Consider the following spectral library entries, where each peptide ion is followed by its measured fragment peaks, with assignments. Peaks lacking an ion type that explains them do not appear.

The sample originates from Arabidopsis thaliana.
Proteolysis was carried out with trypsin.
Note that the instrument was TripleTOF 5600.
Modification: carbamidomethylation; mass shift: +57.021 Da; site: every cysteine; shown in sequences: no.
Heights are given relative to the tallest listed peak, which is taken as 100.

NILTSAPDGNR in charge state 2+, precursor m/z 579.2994
175.120 12 y_1
200.141 33 a_2
228.137 32 b_2
329.153 4 y_3-NH3
341.221 8 b_3
346.187 23 y_3
442.258 4 b_4
511.289 4 b_5-H2O
558.262 38 y_5
570.296 4 parent-H2O^2
582.323 3 b_6-H2O
612.279 3 y_6-NH3
629.301 10 y_6
716.336 55 y_7
817.382 93 y_8
912.444 8 y_9-H2O
930.458 100 y_9
Estimated probability: 99%

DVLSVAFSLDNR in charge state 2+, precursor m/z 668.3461
187.110 32 a_2
215.104 32 b_2
289.164 32 y_2
300.195 11 a_3
328.188 11 b_3
604.307 54 y_5
732.388 11 b_7
822.409 100 y_7
921.484 27 y_8
1008.518 39 y_9
1121.591 21 y_10
Estimated probability: 99%